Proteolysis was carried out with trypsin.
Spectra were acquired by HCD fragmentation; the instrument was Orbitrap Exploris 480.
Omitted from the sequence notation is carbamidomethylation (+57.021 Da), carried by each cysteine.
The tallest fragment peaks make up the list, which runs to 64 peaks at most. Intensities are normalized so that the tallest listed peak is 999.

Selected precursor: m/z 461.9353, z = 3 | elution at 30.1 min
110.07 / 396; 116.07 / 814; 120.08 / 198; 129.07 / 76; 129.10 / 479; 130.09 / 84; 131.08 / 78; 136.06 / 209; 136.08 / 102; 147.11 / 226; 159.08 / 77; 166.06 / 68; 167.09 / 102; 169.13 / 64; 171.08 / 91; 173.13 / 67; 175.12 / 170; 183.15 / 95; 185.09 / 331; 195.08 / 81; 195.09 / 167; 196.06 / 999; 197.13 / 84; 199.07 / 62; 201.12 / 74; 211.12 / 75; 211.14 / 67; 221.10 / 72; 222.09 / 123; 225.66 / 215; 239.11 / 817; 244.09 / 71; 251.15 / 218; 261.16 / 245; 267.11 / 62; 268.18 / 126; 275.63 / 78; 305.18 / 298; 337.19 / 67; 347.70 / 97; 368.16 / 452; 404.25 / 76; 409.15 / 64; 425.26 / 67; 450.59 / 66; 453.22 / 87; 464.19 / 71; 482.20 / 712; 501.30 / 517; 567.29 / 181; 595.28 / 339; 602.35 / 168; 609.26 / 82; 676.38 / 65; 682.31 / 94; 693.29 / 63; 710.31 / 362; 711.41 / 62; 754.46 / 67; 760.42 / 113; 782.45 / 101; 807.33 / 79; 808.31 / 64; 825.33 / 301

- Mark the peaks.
  147.11 is y1, 305.18 is y3, 404.25 is y4, 501.30 is y5, 251.15 is y5++, 602.35 is y6, 760.42 is y8, 711.41 is b6, 782.45 is b7, 129.10 is y1-H2O, 130.09 is y1-NH3, 201.12 is y2-NH3, 268.18 is b2-NH3, 347.70 is b6-NH3++, 754.46 is a7

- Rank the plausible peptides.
  KRPIESATPVSAK [0.99]

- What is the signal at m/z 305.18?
  The peak at m/z 305.18 is assigned to y3, which represents the last 3 residues (SAK), charge 1+.

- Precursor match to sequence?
  Calculation gives m/z 461.9367, hence an error of -3.0 ppm.

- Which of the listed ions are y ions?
  y1, y3, y4, y5, y6 and y8.